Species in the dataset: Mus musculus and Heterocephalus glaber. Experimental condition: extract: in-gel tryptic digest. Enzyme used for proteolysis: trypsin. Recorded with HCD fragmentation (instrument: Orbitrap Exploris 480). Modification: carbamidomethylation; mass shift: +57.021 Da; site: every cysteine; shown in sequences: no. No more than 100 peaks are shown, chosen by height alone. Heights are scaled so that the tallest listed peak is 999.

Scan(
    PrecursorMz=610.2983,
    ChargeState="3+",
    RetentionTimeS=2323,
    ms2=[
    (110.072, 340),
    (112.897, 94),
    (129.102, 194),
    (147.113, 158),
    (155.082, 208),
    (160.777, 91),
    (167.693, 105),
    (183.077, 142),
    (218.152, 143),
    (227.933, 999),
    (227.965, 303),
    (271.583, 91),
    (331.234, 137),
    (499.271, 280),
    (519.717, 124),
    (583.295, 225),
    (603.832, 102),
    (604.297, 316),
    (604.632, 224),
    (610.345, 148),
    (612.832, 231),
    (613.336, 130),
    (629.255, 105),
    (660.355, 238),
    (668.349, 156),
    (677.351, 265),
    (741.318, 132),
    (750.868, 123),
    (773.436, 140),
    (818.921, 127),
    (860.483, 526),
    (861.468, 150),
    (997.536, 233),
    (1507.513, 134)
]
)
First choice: QAEM[+15.9949]EGAVHSIQ[+0.9840]AELAK (95%)
PTMs: oxidation on M4 and deamidation on Q12 | Chemical formula: C76H125N21O29S | Theoretical neutral mass: 1827.8673 Da | Precursor error: +3.2 ppm | Matched intensity: 61%
Fragment matches: 147.113 (y1), 218.152 (y2), 331.234 (y3), 660.355 (y6), 773.436 (y7), 860.483 (y8), 997.536 (y9), 499.271 (y9²⁺), 612.832 (y12²⁺), 677.351 (y13²⁺), 750.868 (y14²⁺), 129.102 (y1-H2O), 603.832 (y12-H2O²⁺), 668.349 (y13-H2O²⁺), 183.077 (b2-NH3), 519.717 (b10-H2O²⁺), 741.318 (b14-NH3²⁺), 604.297 (prec-H2O³⁺), 110.072 (H immonium), 604.632 (prec-H2O³⁺ M+1), 613.336 (y12²⁺ M+1)